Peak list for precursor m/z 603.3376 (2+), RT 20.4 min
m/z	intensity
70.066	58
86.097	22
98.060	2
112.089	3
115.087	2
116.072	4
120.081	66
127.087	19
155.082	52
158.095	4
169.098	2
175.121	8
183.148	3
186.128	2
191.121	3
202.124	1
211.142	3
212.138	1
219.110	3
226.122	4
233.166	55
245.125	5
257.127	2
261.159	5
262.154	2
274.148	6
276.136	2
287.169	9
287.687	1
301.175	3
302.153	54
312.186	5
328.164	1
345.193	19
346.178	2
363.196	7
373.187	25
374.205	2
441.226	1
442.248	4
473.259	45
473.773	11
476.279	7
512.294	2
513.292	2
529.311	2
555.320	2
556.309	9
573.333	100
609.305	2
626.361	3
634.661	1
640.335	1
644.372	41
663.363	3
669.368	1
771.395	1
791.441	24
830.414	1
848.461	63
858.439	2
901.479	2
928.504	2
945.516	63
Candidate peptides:
- FIPGFAPLTSR (secure, 99%)
PTMs: none; Theoretical neutral mass: 1204.6604 Da; Matched intensity: 92%; Cleavages seen: 9 of 10; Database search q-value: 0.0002; Source protein: Tubulin beta chain (LOC410559, A0A7M7MTG4); Protein's organism: Apis mellifera; Peptide ends: one end was not made by the enzyme; Residues whose order the peaks leave open: F1-I2
Ions assigned:
| m/z | ion |
|---|---|
| 573.333 | y5 |
| 120.081 | imm F |
| 945.516 | y9 |
| 848.461 | y8 |
| 70.066 | imm P |
| 233.166 | a2 |
| 302.153 | PGF internal |
| 155.082 | PG internal |
| 473.259 | y9^2 |
| 644.372 | y6 |
| 373.187 | PGFA internal |
| 791.441 | y7 |
| 86.097 | imm L/I |
| 127.087 | PG-CO internal |
| 345.193 | y3-H2O |
| 287.169 | y5^2 |
| 556.309 | y5-NH3 |
| 175.121 | y1 |
| 363.196 | y3 |
| 476.279 | y4 |
| 312.186 | PLT internal |
| 245.125 | y2-NH3 |
| 261.159 | b2 |
| 158.095 | y1-NH3 |
| 219.110 | FA internal |
| 626.361 | y6-H2O |
| 191.121 | FA-CO internal |
| 183.148 | IP-CO internal |
| 211.142 | IP internal |
| 112.089 | imm R-NH3 |
| 169.098 | AP internal |
| 276.136 | GFA internal |
| 346.178 | y3-NH3 |
| 555.320 | y5-H2O |
| 928.504 | y9-NH3 |
| 262.154 | y2 |

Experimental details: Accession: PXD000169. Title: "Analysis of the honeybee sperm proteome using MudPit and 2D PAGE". The sample was sourced from Apis mellifera. Recorded for this sample: material: sperm; time: adult male, 2-3 weeks after emergence; method: MudPIT, strong cation exchange then C18, Agilent QTOF. Digested with trypsin.